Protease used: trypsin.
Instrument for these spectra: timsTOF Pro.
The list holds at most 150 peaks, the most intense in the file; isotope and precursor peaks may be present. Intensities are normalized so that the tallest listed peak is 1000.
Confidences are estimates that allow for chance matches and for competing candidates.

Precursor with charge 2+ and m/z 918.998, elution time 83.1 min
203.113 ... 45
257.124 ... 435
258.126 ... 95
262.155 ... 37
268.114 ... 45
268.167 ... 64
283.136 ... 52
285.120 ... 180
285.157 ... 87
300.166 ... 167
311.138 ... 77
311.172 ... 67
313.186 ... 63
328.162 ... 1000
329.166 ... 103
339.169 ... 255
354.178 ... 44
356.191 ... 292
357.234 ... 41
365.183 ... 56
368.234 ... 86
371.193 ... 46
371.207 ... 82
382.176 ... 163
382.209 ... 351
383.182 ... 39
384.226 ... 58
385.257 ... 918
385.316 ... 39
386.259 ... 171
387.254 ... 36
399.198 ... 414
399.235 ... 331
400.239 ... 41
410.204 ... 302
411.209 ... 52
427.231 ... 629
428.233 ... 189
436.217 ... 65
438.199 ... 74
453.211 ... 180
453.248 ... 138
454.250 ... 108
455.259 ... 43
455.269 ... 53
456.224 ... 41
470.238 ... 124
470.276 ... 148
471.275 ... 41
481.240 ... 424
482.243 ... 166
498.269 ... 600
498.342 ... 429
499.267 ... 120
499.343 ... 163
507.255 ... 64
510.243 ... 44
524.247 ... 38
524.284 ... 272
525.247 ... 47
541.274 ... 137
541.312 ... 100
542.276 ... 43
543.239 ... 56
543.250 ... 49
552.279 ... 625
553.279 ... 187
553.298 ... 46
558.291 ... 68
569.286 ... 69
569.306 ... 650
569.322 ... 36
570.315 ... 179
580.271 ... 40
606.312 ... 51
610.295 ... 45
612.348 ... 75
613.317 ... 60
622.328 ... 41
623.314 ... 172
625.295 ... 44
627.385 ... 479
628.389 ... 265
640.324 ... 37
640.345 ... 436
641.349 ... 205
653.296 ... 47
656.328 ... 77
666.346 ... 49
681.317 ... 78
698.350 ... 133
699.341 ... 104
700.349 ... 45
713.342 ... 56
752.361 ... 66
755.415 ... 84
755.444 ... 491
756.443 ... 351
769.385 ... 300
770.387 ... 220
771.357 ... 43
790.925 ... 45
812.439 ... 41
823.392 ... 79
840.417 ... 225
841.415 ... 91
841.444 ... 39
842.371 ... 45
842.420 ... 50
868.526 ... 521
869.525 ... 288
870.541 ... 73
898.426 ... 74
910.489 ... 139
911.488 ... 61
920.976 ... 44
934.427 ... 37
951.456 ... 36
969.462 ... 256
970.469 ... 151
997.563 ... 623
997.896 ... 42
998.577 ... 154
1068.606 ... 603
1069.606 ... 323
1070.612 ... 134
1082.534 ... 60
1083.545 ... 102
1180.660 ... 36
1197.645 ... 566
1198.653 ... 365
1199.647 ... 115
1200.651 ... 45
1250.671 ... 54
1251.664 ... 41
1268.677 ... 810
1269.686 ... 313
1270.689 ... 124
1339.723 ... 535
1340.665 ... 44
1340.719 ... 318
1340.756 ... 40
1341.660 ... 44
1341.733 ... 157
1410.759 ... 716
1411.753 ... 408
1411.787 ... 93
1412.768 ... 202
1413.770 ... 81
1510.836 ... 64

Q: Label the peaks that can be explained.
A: 385.257 [y3 +PLR]; 498.342 [y4 +L]; 627.385 [y5 +E]; 755.444 [y6 +Q]; 868.526 [y7 +L]; 997.563 [y8 +E]; 1068.606 [y9 +A]; 1197.645 [y10 +E]; 1268.677 [y11 +A]; 1339.723 [y12 +A]; 1410.759 [y13 +A]; 755.415 [y14(2+) +V]; 790.925 [y15(2+) +A]; 257.124 [b3 +AAN]; 328.162 [b4 +A]; 427.231 [b5 +V]; 498.269 [b6 +A]; 569.306 [b7 +A]; 640.345 [b8 +A]; 769.385 [b9 +E]; 840.417 [b10 +A]; 969.462 [b11 +E]; 1082.534 [b12 +L]; 368.234 [y3-NH3]; 1250.671 [y11-H2O]; 311.138 [b4-NH3]; 410.204 [b5-NH3]; 481.240 [b6-NH3]; 552.279 [b7-NH3]; 622.328 [b8-H2O]; 623.314 [b8-NH3]; 752.361 [b9-NH3]; 823.392 [b10-NH3]; 951.456 [b11-H2O]; 300.166 [a4]; 399.235 [a5]; 470.276 [a6]; 541.312 [a7]; 612.348 [a8]; 910.489 [prec-NH3(2+)]; 285.157 [NAV internal]; 313.186 [AVAA internal]; 356.191 [ANAV internal]; 371.193 [ELQ internal]; 258.126 [b3 13C]; 329.166 [b4 13C]; 386.259 [y3 13C]; 400.239 [a5 13C]; 411.209 [b5-NH3 13C]; 428.233 [b5 13C]; 482.243 [b6-NH3 13C]; 499.343 [y4 13C]; 553.279 [b7-NH3 13C]; 570.315 [b7 13C]; 628.389 [y5 13C]; 641.349 [b8 13C]; 756.443 [y6 13C]; 770.387 [b9 13C]; 841.415 [b10 13C]; 842.420 [b10 13C2]; 869.525 [y7 13C]; 970.469 [b11 13C]; 1069.606 [y9 13C]; 1070.612 [y9 13C2]; 1198.653 [y10 13C]; 1199.647 [y10 13C2]; 1200.651 [y10 13C3]; 1251.664 [y11-H2O 13C]; 1269.686 [y11 13C]; 1270.689 [y11 13C2]; 1340.719 [y12 13C]; 1341.733 [y12 13C2]; 1411.753 [y13 13C]; 1412.768 [y13 13C2]; 1413.770 [y13 13C3]

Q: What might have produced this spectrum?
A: AANAVAAAEAELQELPLR
Certainty: firm